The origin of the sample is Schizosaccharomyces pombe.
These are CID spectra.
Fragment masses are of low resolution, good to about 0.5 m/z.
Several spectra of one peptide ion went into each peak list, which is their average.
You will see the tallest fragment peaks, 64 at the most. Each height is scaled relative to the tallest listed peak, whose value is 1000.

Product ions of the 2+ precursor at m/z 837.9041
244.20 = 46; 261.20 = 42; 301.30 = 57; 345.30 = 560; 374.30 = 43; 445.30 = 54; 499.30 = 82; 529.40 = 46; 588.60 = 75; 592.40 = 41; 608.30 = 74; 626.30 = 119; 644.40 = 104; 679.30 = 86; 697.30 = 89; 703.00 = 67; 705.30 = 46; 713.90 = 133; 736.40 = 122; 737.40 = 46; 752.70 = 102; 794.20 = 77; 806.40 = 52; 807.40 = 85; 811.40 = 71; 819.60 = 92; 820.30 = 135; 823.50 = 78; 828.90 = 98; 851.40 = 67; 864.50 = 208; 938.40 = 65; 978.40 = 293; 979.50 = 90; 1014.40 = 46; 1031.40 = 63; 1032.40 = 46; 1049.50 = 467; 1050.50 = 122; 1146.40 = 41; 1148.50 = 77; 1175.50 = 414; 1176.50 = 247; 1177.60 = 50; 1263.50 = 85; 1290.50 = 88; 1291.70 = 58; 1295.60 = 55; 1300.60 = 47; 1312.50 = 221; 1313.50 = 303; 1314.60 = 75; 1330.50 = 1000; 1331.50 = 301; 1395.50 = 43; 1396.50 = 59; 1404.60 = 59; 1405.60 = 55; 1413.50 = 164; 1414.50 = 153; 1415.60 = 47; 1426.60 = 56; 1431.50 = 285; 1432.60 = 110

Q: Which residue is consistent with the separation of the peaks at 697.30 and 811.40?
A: The spacing of 114.10 matches asparagine (N), whose residue mass is 114.04.

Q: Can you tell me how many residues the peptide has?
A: 15 amino acid residues.

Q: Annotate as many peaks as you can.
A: y2 244.20, y3 345.30, y5 529.40, y6 644.40, y7 807.40, y8 864.50, y9 978.40, y10 1049.50, y11 1148.50, y12 1263.50, y13 1426.60, y13++ 713.90, b5 626.30, b6 697.30, b7 811.40, b10 1146.40, b12 1330.50, b13 1431.50, b5-H2O 608.30, b6-H2O 679.30, b7-NH3 794.20, b8-NH3 851.40, b9-NH3 1014.40, b12-H2O 1312.50, b12-NH3 1313.50, b13-H2O 1413.50, a4 499.30, precursor-H2O++ 828.90, y9 M+1 979.50, y10 M+1 1050.50, b12-NH3 M+1 1314.60, b12 M+1 1331.50, b13-H2O M+1 1414.50, b13 M+1 1432.60

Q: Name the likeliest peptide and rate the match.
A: TFYDVANGYDAITPK (0.99)

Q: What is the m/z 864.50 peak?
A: m/z 864.50 is due to y8, that is, the last 8 residues (GYDAITPK), charge 1+.

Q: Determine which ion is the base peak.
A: m/z 1330.50 is labelled b12, which refers to the first 12 residues (TFYDVANGYDAI), charge 1+.